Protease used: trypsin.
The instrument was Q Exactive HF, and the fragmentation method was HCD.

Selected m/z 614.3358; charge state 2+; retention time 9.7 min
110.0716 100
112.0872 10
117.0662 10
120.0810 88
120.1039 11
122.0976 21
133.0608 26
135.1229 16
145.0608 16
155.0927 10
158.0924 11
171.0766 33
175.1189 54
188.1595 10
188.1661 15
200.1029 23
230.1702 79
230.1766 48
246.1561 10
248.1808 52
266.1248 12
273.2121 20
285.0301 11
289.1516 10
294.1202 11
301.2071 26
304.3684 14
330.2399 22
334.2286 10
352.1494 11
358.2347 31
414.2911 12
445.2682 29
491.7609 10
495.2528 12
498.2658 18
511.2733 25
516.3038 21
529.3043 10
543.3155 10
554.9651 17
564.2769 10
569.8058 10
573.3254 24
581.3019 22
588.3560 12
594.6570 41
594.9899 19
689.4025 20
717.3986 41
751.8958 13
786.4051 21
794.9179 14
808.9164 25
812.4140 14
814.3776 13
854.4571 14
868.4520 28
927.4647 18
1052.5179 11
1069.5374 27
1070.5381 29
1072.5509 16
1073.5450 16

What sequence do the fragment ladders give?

The neutral mass is 1226.657 Da for the 2+ precursor at m/z 614.3358.

Series: y; read from: C-terminus; start: water plus a proton (19.018):
y1 175.1189: +156.1011 = R
y2 246.1561: +71.0372 = A
y4 511.2733: +265.1172 = possibly H + Q
y? 814.3776: +303.1043 = a gap that this step does not resolve
y? 927.4647: +113.0871 = L/I
Difference between MH+ and the last y ion: 300.20 = A with the terminal +229.16

Reading from the N-terminal end, the b series starts at a proton (1.007):
b1 301.2071: +300.1998 = A with the terminal +229.16
b2 414.2911: +113.0840 = L/I
b4 588.3560: +174.0649 = perhaps S + S
b5 717.3986: +129.0426 = perhaps E
b6 854.4571: +137.0585 = H
Last b ion to MH+ minus water: 355.20 = a gap that this step does not resolve

Between the cleavages of b 854.4571 and y 246.1561, by the precursor mass: 128.06 = Q

What the steps support is [+229.1629]-AL<174.0649><129.0426>HQAR; they leave the rest open. Leu and Ile weigh the same, so both are written L.

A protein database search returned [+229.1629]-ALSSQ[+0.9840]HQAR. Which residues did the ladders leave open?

174.0649 Da is SS, whose residues add up to 174.064.
129.0426 Da is Q[+0.9840], whose residues add up to 129.043.
The whole peptide comes to 1226.657 Da, against 1226.657 measured.

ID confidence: firm
Assigned peaks:
- y1+, 175.12
- y2+, 246.16
- y4+, 511.27
- y7+, 814.38
- y8+, 927.46
- b1+, 301.21
- b2+, 414.29
- b4+, 588.36
- b5+, 717.40
- b6+, 854.46
- b7++, 491.76
- y1-NH3+, 158.09
- a1+, 273.21
- a5+, 689.40
- imm. H, 110.07
- imm. R-NH3, 112.09
- whole tag, 230.17